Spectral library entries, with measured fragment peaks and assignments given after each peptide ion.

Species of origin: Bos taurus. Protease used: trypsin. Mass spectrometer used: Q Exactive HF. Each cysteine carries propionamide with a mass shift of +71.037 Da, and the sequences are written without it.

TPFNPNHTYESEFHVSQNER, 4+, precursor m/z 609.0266
171.113	39	a2
184.087	9	?
186.088	90	?
199.107	11	b2
204.135	9	?
212.955	16	?
212.977	28	?
214.617	8	?
217.132	18	?
226.083	11	?
228.134	12	?
241.289	10	?
243.109	63	?
245.127	11	?
258.144	14	?
262.118	14	?
276.153	12	?
301.113	14	?
314.180	15	?
342.178	12	?
370.246	14	?
375.224	17	?
404.689	15	b7^2+
435.215	14	y7^2+
445.474	11	?
471.218	13	?
482.256	11	?
489.303	10	?
508.750	17	y8^2+
546.268	10	y4
573.268	11	y9^2+
579.763	21	?
581.294	11	?
583.765	23	y19^4+
584.015	42	y19^4+ isotope
591.277	17	?
599.328	16	?
600.299	12	?
603.296	12	?
626.284	16	y15^3+
633.297	100	y5
646.291	11	?
652.948	12	?
653.296	19	b6-H2O
658.626	36	y16^3+
691.301	13	?
696.645	18	y17^3+
696.969	14	?
700.302	26	b12-H2O^2+
718.364	17	?
732.368	56	y6
745.442	37	?
745.667	23	y18^3+
762.833	22	y12^2+
775.869	12	?
778.355	18	?
803.385	17	?
813.369	26	y13^2+
819.416	25	?
869.410	18	y7
874.488	92	?
876.461	15	?
881.895	13	y14^2+
973.561	15	?
987.932	14	?
1030.569	59	?
1031.586	47	?
1032.569	17	?
1046.546	17	?
1111.591	19	?
Estimated confidence: near certain, 99%

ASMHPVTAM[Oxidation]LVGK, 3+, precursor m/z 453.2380
101.071	10	?
102.055	23	?
110.072	90	imm. H
113.071	10	?
120.081	57	?
129.102	100	y1-H2O
130.087	27	y1-NH3
131.082	24	a2
136.076	21	?
141.102	25	?
143.118	9	?
147.113	29	y1
159.077	37	b2
159.113	11	?
169.134	10	?
173.129	14	?
175.119	32	?
183.149	11	?
185.164	10	?
186.122	9	y2-H2O
187.091	9	?
187.109	13	y2-NH3
197.130	11	?
198.113	23	?
201.123	14	?
204.135	38	y2
211.145	18	?
212.959	17	?
212.979	18	?
213.087	8	?
215.138	8	?
216.123	42	?
251.166	11	?
258.146	15	?
269.106	47	?
272.176	17	?
275.210	9	?
300.171	12	?
303.204	13	y3
338.129	13	internal-SMH-H2O
356.139	32	internal-SMH
396.715	9	?
416.287	11	y4
447.222	9	?
534.800	12	y10^2+
548.276	10	?
557.299	11	?
563.324	21	y5
574.329	21	?
600.306	12	?
605.325	37	?
629.332	9	internal-PVTAM[Oxidation]L
633.335	10	?
634.356	13	y6
644.334	10	?
661.366	41	?
662.356	32	?
671.412	11	y7-CH4SO
706.343	12	b7-H2O
773.389	9	?
791.404	32	?
867.524	28	?
931.531	40	y9
1055.771	9	?
Estimated confidence: near certain, 99%